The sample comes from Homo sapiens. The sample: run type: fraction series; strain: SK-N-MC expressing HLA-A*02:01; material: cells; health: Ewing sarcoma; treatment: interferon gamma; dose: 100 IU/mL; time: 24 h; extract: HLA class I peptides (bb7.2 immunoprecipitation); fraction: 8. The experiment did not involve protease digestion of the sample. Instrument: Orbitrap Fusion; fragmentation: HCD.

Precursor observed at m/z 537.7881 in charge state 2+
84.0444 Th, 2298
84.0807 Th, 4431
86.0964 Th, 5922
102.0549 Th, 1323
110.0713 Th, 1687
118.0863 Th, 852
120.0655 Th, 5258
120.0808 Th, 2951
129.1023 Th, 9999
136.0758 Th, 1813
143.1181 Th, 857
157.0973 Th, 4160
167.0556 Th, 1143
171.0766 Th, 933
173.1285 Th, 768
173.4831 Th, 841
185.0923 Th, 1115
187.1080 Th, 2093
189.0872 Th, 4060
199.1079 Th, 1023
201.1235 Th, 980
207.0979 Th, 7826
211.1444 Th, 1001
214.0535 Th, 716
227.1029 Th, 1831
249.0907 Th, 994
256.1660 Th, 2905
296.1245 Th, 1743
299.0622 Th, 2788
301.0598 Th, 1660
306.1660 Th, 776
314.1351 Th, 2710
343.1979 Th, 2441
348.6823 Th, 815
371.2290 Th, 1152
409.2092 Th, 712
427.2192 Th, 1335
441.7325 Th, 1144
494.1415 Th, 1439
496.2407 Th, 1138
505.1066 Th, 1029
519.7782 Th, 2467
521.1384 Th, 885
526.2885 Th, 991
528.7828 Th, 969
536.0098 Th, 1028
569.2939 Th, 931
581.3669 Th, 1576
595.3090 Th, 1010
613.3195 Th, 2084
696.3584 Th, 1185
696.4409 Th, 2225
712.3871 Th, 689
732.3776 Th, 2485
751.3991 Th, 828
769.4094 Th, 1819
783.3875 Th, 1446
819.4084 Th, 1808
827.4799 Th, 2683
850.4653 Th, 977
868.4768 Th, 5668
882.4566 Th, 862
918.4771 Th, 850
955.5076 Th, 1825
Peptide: GVVSPESLVST - 99%
Elemental formula: C46H79N11O18 | Calculated mass: 1073.5605 Da | Cleavages seen: 7 of 10 | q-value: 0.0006 | Species: Homo sapiens | Measured neutral mass: 1073.562 Da
What each peak is:
84.0444 → imm(E-H2O)
86.0964 → imm(L/I)
102.0549 → y_1-H2O
120.0655 → y_1
129.1023 → a_2
157.0973 → b_2
173.1285 → SL-CO internal
185.0923 → SP internal
187.1080 → VS internal
189.0872 → y_2-H2O
199.1079 → PE-CO internal
201.1235 → SL internal
207.0979 → y_2
227.1029 → PE internal
256.1660 → b_3
296.1245 → SPE-H2O internal
306.1660 → y_3
314.1351 → SPE internal
343.1979 → b_4
427.2192 → PESL internal
526.2885 → PESLV internal
528.7828 → prec-H2O²⁺
569.2939 → b_6
613.3195 → PESLVS internal
732.3776 → y_7
751.3991 → b_8-H2O
769.4094 → b_8
819.4084 → y_8
850.4653 → b_9-H2O
868.4768 → b_9
918.4771 → y_9
955.5076 → b_10